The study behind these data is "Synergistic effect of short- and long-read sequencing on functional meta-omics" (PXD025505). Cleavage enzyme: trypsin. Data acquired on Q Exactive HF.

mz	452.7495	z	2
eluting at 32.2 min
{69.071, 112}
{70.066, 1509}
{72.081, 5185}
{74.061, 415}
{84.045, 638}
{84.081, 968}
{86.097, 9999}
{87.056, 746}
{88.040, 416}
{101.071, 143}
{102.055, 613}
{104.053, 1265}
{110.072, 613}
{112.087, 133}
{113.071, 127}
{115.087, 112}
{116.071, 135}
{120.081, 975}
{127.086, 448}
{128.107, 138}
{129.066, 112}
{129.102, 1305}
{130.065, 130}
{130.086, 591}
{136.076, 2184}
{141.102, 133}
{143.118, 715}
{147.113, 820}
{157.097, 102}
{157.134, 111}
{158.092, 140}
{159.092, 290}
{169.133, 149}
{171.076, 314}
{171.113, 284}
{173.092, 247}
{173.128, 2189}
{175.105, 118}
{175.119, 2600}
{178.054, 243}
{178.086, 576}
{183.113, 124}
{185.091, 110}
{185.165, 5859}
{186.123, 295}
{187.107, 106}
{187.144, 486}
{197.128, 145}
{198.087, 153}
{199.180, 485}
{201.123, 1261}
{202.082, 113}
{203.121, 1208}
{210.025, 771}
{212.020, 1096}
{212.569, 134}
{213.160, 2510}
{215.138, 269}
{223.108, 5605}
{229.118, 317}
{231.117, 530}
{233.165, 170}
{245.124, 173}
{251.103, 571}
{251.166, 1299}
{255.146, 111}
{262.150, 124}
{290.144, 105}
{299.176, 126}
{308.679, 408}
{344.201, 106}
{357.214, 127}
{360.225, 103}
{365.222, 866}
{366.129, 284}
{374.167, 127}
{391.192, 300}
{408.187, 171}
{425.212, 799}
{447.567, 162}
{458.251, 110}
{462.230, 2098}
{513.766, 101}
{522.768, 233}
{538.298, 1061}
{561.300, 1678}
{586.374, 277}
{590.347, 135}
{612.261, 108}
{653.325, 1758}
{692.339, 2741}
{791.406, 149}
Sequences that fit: {"LVMVATDR": "99%"}
Mass error: -0.4 ppm
Share of listed intensity explained: 58%
Backbone bonds with an ion: 7 of 7
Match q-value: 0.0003
Order taken from the database: none
Fragment ions:
m/z 175.119: y1 +R
m/z 290.144: y2 +D
m/z 391.192: y3 +T
m/z 462.230: y4 +A
m/z 561.300: y5 +V
m/z 692.339: y6 +M
m/z 791.406: y7 +V
m/z 213.160: b2 +LV
m/z 344.201: b3 +M
m/z 158.092: y1-NH3
m/z 374.167: y3-NH3
m/z 223.108: y4-NH3 2+
m/z 185.165: a2
m/z 143.118: internal-VA-CO
m/z 171.113: internal-VA
m/z 173.092: internal-AT
m/z 203.121: internal-VM-CO
m/z 231.117: internal-VM
m/z 72.081: immonium V
m/z 74.061: immonium T
m/z 86.097: immonium L/I
m/z 88.040: immonium D
m/z 104.053: immonium M
m/z 112.087: immonium R-NH3